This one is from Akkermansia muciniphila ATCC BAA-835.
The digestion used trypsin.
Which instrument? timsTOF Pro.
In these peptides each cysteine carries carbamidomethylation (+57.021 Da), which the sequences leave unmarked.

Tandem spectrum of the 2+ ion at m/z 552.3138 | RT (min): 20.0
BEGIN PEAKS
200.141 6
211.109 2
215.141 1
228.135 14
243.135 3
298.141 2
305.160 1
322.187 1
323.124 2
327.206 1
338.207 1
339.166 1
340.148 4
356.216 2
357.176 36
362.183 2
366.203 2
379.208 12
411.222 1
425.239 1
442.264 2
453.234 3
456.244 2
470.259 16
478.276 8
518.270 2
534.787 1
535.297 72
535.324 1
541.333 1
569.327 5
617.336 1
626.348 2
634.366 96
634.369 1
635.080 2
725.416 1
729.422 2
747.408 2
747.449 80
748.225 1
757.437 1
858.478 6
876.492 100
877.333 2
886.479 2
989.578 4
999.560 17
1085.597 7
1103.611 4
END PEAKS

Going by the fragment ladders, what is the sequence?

Charge 2+ and m/z 552.3138 put the neutral mass of the precursor at 1102.613 Da.

y fragments, read from the C-terminus, starting with one water and one proton (19.018):
y2 322.187: +303.169 = possibly F + R (order not shown)
y3 379.208: +57.021 = G
y4 478.276: +99.068 = V
y5 535.297: +57.021 = G
y6 634.366: +99.069 = V
y7 747.449: +113.083 = L/I
y8 876.492: +129.043 = E
y9 989.578: +113.086 = L/I
Difference between MH+ and the last y ion: 114.04 = N

The b ladder begins at 1.007 (a proton) and is read from the N-terminus:
b2 228.135: +227.128 = possibly A + R, or L/I + N, or Q + V (order not shown)
b3 357.176: +129.041 = E
b4 470.259: +113.083 = L/I
b5 569.327: +99.068 = V
b6 626.348: +57.021 = G
b7 725.416: +99.068 = V
From the last b ion to the whole peptide (MH+, less water): 360.19 = a gap that this step does not resolve

Putting the steps together: NLELVGVG<303.169>. This is not a full sequence. Any L could be I.

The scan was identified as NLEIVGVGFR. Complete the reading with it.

303.169 = FR (calculated 303.170)
Whole peptide: calculated 1102.613 Da, measured 1102.613.

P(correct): 0.99
Peak assignments:
322.187 → y2
379.208 → y3
478.276 → y4
535.297 → y5
634.366 → y6
747.449 → y7
876.492 → y8
989.578 → y9
228.135 → b2
357.176 → b3
470.259 → b4
569.327 → b5
626.348 → b6
725.416 → b7
305.160 → y2-NH3
362.183 → y3-NH3
518.270 → y5-NH3
617.336 → y6-NH3
858.478 → y8-H2O
211.109 → b2-NH3
339.166 → b3-H2O
340.148 → b3-NH3
453.234 → b4-NH3
200.141 → a2
442.264 → a4
541.333 → a5
1103.611 → p
243.135 → int(LE)
338.207 → int(LEI-H2O)
356.216 → int(LEI)